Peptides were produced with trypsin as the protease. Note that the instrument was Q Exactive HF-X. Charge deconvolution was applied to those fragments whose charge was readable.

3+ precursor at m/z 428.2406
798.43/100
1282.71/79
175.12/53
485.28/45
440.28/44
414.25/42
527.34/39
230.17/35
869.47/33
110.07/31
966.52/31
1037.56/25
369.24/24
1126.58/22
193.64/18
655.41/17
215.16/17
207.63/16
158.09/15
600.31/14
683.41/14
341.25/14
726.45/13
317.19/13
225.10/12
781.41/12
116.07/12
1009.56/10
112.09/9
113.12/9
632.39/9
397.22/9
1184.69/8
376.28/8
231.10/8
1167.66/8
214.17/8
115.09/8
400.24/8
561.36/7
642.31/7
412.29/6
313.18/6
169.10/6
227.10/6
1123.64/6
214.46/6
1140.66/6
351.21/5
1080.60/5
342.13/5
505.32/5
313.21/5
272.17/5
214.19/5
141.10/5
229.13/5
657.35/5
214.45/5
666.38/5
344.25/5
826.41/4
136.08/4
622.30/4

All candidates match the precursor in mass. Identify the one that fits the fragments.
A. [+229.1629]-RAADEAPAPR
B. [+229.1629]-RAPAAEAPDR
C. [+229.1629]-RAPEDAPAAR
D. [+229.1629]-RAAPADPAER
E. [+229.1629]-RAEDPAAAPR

C
b and y ions matched: 4 for A, 3 for B, 13 for C, 3 for D and 9 for E.

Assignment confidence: confident
Assigned peaks:
112.09: immonium R-17
141.10: internal-AP-28
158.09: y1-17
169.10: internal-AP
175.12: y1
193.64: b1(2+)
207.63: y4(2+)
227.10: internal-PE
229.13: y2-17
230.17: tag ion
317.19: y3
342.13: internal-PED
397.22: y4-17
414.25: y4
440.28: b2-17
485.28: y5
600.31: y6
655.41: a4
666.38: b4-17
683.41: b4
781.41: b5-17
798.43: b5
826.41: y8
869.47: b6
966.52: b7
1009.56: a8
1037.56: b8
1282.71: precursor